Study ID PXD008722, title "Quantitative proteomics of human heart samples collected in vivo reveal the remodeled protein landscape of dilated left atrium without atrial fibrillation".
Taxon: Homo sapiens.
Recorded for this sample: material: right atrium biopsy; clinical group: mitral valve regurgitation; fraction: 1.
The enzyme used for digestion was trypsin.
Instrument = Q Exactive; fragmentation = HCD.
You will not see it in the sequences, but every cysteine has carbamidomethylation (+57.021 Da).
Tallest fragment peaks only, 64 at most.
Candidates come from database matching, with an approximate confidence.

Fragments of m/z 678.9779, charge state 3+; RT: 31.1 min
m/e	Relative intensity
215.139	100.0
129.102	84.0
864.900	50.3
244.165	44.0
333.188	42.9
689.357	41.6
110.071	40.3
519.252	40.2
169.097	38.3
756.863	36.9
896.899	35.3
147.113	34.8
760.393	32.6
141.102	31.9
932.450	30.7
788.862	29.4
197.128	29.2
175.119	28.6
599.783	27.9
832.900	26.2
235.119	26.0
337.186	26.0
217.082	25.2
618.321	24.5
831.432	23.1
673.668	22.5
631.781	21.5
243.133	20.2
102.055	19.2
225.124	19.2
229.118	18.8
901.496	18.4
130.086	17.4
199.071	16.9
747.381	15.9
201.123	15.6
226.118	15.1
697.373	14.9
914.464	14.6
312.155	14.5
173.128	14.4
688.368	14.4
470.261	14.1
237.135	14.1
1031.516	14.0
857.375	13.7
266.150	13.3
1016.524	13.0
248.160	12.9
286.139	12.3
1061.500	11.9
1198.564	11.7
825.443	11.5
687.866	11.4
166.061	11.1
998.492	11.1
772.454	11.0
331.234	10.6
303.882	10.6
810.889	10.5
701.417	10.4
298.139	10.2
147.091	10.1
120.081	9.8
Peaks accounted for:
- y1, 175.119
- y3, 333.188
- y5, 519.252
- y6, 618.321
- y7, 689.357
- y8, 760.393
- y9, 831.432
- y12++, 631.781
- y15++, 788.862
- y17++, 896.899
- b2, 243.133
- y10-CH4SO, 914.464
- y11-CH4SO, 1061.500
- y12-CH4SO, 1198.564
- y12-CH4SO++, 599.783
- y15-CH4SO++, 756.863
- y17-CH4SO++, 864.900
- b2-H2O, 225.124
- b3-H2O, 312.155
- a1, 102.055
- a2, 215.139
- internal-VAD, 286.139
- imm. H, 110.071
Proposed peptides: {"ELSESQVHM[Oxidation]M[Oxidation]AAAVADGTR": "99%"}
Formula: C81H135N25O32S2 | Error: -1.4 ppm | Bond coverage: 10 of 18 | Protein: A-kinase anchor protein 12 (AKAP12, Q02952) | Residues: 883-901